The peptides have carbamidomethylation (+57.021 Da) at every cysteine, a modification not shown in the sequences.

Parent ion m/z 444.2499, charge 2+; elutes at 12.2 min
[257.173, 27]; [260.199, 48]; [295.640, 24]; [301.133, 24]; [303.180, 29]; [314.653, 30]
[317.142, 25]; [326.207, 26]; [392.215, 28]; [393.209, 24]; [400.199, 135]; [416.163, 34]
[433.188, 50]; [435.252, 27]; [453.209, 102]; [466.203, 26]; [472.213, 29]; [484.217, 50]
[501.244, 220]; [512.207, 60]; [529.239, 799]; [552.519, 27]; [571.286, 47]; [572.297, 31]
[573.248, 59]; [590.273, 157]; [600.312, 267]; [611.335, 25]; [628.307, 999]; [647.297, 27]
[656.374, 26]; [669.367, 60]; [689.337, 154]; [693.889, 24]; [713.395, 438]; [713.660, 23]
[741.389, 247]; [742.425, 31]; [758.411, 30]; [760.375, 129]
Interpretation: unassigned
Neutral mass: 886.485 Da

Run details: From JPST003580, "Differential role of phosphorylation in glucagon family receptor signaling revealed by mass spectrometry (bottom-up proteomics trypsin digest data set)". Taxonomy: Homo sapiens. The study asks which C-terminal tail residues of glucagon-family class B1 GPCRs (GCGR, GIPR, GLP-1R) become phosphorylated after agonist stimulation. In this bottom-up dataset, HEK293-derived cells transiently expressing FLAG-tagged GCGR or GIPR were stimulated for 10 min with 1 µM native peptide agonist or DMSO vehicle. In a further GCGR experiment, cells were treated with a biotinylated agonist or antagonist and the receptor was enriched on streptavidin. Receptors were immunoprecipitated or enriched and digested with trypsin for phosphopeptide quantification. Recorded for this sample: strain: FreeStyle 293-F; material: cells; treatment: vehicle (DMSO); time: 10 min. The digestion used trypsin.